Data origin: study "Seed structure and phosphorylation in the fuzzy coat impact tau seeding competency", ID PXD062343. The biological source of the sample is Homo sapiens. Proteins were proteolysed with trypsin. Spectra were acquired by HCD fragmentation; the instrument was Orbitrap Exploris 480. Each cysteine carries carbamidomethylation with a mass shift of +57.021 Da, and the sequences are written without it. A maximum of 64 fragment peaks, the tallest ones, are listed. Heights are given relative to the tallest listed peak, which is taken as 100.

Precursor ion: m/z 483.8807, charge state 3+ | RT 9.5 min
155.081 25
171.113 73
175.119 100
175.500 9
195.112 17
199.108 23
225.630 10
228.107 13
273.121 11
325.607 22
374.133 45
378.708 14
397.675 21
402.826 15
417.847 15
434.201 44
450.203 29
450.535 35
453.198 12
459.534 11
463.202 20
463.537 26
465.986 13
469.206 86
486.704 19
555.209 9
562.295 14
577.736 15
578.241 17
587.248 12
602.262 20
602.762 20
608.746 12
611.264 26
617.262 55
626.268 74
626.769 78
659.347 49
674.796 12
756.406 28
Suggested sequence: TPPSSGEPPKSGDR and a calcium ion in place of two protons (+37.947 Da), position not fixed by the fragments (fairly confident)
Source protein: Microtubule-associated protein tau (MAPT, P10636); Protein positions: 498-511
Labelled peaks: y1 = 175.119, y12^2 isotope = 626.769, y12^2 = 626.268, a2 = 171.113, y12-18^2 = 617.262, y6 = 659.347, y4 = 434.201, y7 = 756.406, b2 = 199.108, y11^2 isotope = 578.241, int PP = 195.112, y11^2 = 577.736, y12^3 = 417.847, y7^2 = 378.708, y5 = 562.295, y13^2 = 674.796, y8-18^2 = 453.198, y2-17 = 273.121